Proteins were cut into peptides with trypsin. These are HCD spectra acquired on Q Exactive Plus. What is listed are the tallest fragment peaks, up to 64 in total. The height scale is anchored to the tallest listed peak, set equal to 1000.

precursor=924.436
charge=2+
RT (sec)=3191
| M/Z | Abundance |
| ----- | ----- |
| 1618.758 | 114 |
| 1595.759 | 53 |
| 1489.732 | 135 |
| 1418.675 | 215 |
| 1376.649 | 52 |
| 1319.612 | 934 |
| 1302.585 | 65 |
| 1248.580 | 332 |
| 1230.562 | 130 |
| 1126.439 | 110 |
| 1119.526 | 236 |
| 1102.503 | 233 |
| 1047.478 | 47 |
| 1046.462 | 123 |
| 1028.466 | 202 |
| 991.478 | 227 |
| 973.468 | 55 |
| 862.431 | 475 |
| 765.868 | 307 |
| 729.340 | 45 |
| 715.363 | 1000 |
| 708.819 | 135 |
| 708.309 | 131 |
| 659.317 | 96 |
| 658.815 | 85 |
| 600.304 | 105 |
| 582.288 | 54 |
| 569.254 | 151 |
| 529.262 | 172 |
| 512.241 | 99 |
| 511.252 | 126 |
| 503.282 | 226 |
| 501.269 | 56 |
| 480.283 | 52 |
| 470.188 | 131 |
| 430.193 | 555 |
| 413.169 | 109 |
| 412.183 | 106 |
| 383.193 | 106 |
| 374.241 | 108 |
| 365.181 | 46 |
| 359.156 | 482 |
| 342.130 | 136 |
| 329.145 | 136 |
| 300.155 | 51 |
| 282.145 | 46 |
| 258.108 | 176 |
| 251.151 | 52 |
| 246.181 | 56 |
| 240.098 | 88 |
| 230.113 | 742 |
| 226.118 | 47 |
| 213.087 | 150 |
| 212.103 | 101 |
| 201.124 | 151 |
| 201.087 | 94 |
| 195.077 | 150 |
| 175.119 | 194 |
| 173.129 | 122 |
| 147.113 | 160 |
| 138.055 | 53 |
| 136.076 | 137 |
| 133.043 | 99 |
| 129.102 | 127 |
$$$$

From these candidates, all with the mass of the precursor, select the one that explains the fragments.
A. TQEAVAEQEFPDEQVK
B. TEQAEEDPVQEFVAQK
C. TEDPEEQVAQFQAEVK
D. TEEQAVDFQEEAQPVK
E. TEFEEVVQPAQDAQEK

A.

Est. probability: 99%
Identified fragments: 715.363 is y6, 1319.612 is y11, 230.113 is b2, 430.193 is b4, 359.156 is b3, 862.431 is y7, 1248.580 is y10, 1119.526 is y9, 1102.503 is y9-NH3, 991.478 is y8, 503.282 is y4, 1418.675 is y12, 258.108 is internal-QE, 529.262 is b5, 147.113 is y1, 569.254 is internal-PDEQV, 213.087 is b2-NH3, 342.130 is b3-NH3, 329.145 is internal-QEA, 470.188 is internal-PDEQ, 1230.562 is b11, 129.102 is y1-H2O, 511.252 is b5-H2O, 1618.758 is y14, 413.169 is b4-NH3, 374.241 is y3, 412.183 is b4-H2O, 600.304 is b6, 212.103 is b2-H2O, 201.087 is internal-EA, 240.098 is internal-QE-H2O, 1302.585 is y11-NH3, 501.269 is a5, 246.181 is y2, 973.468 is y8-H2O, 582.288 is b6-H2O, 300.155 is internal-EAV, 282.145 is internal-EAV-H2O, 729.340 is b7